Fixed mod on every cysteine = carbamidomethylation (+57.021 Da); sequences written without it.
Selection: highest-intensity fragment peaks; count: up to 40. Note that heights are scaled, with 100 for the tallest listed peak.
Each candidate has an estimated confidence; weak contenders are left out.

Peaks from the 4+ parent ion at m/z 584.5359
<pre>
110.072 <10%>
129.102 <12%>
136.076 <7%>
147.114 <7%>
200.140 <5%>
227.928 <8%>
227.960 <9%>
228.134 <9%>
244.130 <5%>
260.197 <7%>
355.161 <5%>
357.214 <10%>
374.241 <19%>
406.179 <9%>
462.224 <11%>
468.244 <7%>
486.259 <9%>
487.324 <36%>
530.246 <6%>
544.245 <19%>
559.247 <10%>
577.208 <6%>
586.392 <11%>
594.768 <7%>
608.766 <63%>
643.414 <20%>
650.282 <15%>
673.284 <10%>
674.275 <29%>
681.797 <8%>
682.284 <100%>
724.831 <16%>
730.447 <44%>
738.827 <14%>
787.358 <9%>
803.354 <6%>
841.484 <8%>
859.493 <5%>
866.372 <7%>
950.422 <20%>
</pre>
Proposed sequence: TREGN[+0.9840]DLYHEM[+15.9949]IESGVINLK - 95%
Error: -0.7 ppm
Cleavages seen: 15 of 19
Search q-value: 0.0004
Precursor neutral mass: 2334.114 Da
Order not shown by the fragments: T1-N5
Identified fragments: y1 (147.114), y2 (260.197), y3 (374.241), y4 (487.324), y5 (586.392), y6 (643.414), y7 (730.447), y8 (859.493), b5 (559.247), b6 (674.275), b7 (787.358), b8 (950.422), b9++ (544.245), b10++ (608.766), b10+++ (406.179), b11++ (682.284), b12++ (738.827), b13++ (803.354), y1-H2O (129.102), y3-NH3 (357.214), y8-H2O (841.484), b11-H2O++ (673.284), b15-H2O++ (866.372), IN-CO internal (200.140), IN internal (228.134), SGV internal (244.130), YHEM[+15.9949] internal (577.208), H immonium (110.072), Y immonium (136.076)

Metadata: Species listed for the study: Mus musculus and Heterocephalus glaber. Conditions of this sample: extract: in-gel tryptic digest. Proteins were digested with trypsin. Instrument: Orbitrap Exploris 480; fragmentation: HCD.